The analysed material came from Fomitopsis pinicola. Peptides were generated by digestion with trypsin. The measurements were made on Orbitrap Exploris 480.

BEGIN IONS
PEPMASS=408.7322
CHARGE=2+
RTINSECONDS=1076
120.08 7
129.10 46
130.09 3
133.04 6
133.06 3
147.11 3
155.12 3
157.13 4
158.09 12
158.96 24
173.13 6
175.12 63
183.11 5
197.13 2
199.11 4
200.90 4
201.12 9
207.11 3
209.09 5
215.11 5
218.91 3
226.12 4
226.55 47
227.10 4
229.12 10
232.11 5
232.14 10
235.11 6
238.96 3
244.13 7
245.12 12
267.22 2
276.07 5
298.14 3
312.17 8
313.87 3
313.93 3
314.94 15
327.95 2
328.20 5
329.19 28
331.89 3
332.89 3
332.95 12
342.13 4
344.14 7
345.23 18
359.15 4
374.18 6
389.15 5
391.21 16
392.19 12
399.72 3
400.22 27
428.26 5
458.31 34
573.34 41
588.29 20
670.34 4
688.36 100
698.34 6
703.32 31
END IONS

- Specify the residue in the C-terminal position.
  R, arginine.

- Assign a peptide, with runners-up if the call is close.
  {"KDDLLGR": "high"}

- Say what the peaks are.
  * 158.09 = y1-NH3
* 175.12 = y1
* 201.12 = int(DL-CO)
* 215.11 = y2-NH3
* 226.12 = b2-H2O
* 227.10 = b2-NH3
* 229.12 = int(DL)
* 232.14 = y2
* 244.13 = b2
* 328.20 = y3-NH3
* 342.13 = b3-NH3
* 344.14 = int(DDL)
* 345.23 = y3
* 359.15 = b3
* 399.72 = precursor-H2O^2
* 400.22 = precursor-NH3^2
* 458.31 = y4
* 573.34 = y5
* 688.36 = y6

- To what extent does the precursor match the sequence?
  The m/z should be 408.7323 in theory, so the error is -0.3 ppm.